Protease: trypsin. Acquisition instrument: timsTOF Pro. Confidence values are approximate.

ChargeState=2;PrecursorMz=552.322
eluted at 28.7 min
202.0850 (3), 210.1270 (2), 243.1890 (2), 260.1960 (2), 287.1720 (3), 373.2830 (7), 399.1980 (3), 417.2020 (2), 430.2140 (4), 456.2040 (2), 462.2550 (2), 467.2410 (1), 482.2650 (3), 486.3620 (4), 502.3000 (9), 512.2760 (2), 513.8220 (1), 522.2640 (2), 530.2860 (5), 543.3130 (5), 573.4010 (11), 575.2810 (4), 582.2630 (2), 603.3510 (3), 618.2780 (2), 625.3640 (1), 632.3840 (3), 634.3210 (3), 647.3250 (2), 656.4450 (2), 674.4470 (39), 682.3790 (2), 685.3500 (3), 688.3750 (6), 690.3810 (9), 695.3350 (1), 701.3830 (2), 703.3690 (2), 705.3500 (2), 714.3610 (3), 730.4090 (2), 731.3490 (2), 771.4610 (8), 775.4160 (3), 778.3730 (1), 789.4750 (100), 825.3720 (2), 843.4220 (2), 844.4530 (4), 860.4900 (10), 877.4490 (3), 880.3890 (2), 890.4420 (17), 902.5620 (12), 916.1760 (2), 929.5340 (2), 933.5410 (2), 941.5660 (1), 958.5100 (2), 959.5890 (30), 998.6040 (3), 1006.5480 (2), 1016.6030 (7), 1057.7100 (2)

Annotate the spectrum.
y(2) at 260.1960; y(3) at 373.2830; y(4) at 486.3620; y(5) at 573.4010; y(6) at 674.4470; y(7) at 789.4750; y(8) at 902.5620; y(9) at 959.5890; y(10) at 1016.6030; b(3) at 202.0850; b(7) at 618.2780; b(8) at 731.3490; b(9) at 844.4530; y(6)-H2O at 656.4450; y(7)-H2O at 771.4610; y(9)-H2O at 941.5660; y(10)-H2O at 998.6040; a(8) at 703.3690; precursor-H2O(2+) at 543.3130; int(LDTS) at 417.2020

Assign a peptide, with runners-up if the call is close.
SGGLDTSIILK 99%